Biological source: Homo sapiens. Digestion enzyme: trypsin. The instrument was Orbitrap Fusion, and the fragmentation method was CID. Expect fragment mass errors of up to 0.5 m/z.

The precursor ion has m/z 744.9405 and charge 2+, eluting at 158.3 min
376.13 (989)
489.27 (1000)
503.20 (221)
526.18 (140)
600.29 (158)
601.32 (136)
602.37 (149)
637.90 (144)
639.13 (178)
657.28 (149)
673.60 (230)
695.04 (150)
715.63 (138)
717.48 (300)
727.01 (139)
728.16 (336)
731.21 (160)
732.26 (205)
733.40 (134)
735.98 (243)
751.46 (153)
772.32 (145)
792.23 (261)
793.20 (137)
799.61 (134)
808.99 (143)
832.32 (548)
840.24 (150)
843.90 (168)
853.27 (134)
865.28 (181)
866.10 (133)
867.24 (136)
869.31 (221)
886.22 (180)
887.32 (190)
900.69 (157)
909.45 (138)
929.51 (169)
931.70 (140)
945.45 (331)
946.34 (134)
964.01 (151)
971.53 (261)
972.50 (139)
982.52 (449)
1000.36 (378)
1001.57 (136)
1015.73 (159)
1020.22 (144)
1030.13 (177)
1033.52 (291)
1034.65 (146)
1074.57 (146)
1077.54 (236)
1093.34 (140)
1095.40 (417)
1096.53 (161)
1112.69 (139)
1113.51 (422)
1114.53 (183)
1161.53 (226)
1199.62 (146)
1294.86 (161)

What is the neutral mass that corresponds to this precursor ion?
The neutral mass is 1487.866 Da, from (m/z − 1.00728) × 2.

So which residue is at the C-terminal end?
Lysine, written K.

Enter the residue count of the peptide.
11 amino acid residues.

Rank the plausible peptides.
- LTLSELDDIIK[TMT6plex]: confident, 99%

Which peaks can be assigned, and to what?
376.13 y1+ | 489.27 y2+ | 602.37 y3+ | 717.48 y4+ | 832.32 y5+ | 945.45 y6+ | 1074.57 y7+ | 1161.53 y8+ | 637.90 y9++ | 657.28 b6+ | 772.32 b7+ | 887.32 b8+ | 1000.36 b9+ | 1113.51 b10+ | 526.18 b5-H2O+ | 869.31 b8-H2O+ | 1095.40 b10-H2O+ | 735.98 p-H2O++ | 946.34 y6+ 13C | 1096.53 b10-H2O+ 13C | 1114.53 b10+ 13C

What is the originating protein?
Laminin subunit alpha-4 (LAMA4, Q16363), residues 546 to 556.

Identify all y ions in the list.
y1, y2, y3, y4, y5, y6, y7, y8 and y9.

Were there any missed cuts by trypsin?
It has none.